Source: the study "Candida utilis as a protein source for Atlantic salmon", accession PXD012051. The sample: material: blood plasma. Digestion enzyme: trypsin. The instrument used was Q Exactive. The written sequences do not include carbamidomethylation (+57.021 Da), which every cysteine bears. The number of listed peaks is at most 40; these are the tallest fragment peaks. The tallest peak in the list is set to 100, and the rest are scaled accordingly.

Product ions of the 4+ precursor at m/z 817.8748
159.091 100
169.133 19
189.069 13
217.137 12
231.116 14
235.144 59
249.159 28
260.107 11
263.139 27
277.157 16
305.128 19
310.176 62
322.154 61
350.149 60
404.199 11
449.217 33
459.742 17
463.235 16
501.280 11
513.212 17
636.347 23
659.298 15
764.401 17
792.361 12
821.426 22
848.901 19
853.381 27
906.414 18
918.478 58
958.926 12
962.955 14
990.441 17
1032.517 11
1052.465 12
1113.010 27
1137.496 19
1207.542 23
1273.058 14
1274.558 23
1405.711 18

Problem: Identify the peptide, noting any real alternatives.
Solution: VYWYLMGMGNEIDIHTAHFHGHSFDYK
Match confidence: confident
Alternatives: none found

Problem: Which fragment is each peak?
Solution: immonium W at 159.091 | int MG at 189.069 | a2 at 235.144 | int YL-CO at 249.159 | b2 at 263.139 | int YL at 277.157 | y2 at 310.176 | int YW-CO at 322.154 | int YW at 350.149 | b3 at 449.217 | int WYL at 463.235 | int YWY at 513.212 | y5 at 659.298 | y13^2 at 792.361 | y14^2 at 848.901 | y7 at 853.381 | y15^2 at 906.414 | y16^2 at 962.955 | y8 at 990.441 | y19^2 at 1113.010 | y10 at 1274.558